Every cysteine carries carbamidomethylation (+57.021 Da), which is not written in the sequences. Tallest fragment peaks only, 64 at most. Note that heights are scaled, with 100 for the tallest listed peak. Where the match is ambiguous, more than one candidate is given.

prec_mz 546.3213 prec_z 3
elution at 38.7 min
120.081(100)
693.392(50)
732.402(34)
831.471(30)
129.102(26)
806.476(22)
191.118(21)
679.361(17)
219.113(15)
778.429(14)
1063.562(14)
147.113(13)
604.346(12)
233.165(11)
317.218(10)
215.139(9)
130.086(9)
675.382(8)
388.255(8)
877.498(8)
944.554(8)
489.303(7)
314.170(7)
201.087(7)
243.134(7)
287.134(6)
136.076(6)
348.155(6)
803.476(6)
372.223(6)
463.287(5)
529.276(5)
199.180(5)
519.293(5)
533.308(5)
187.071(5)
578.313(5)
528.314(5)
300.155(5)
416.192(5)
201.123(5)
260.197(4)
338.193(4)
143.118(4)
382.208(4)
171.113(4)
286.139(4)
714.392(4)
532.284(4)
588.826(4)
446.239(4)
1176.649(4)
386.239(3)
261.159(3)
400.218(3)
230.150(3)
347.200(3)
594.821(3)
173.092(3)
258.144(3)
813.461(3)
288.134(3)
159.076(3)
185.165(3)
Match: KTGVFAAGVLFGTAGIK - 0.99
Elemental formula: C77H125N19O20
Monoisotopic mass: 1635.9348 Da
Precursor mass error: +4.4 ppm
Intensity explained: 66%
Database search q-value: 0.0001
Protein: DUF1490 domain-containing protein (RIL182_02337, C7GCS8)
Position in protein: 12-28
Species: Roseburia intestinalis
Neutral mass: 1635.942 Da
Fragment matches: 120.081 immonium F | 129.102 y(1)-18 | 130.086 y(1)-17 | 143.118 int GI-28 | 147.113 y(1) | 159.076 int TG | 171.113 int GI | 173.092 int TA | 230.150 b(2) | 233.165 int LF-28 | 258.144 int TGV | 260.197 y(2) | 261.159 int LF | 287.134 int GTAG | 317.218 y(3) | 338.193 b(7)^2+ | 347.200 y(7)^2+ | 386.239 b(4) | 388.255 y(4) | 489.303 y(5) | 528.314 y(6)-18 | 533.308 b(5) | 604.346 b(6) | 675.382 b(7) | 693.392 y(7) | 714.392 b(8)-18 | 732.402 b(8) | 803.476 a(9) | 806.476 y(8) | 813.461 b(9)-18 | 831.471 b(9) | 944.554 b(10)
Likely interfering peptide: FAELLGEVVTDSTKK, charge 3, m/z 546.30; its peaks: 219.113 b(2) | 348.155 b(3) | 463.287 y(4) | 578.313 y(5) | 679.361 y(6) | 778.429 y(7) | 877.498 y(8) | 1063.562 y(10) | 1176.649 y(11)

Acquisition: The specimen is from Roseburia intestinalis L1-82. Proteolytic enzyme: trypsin. Instrument used: Q Exactive. Fragmentation used: HCD.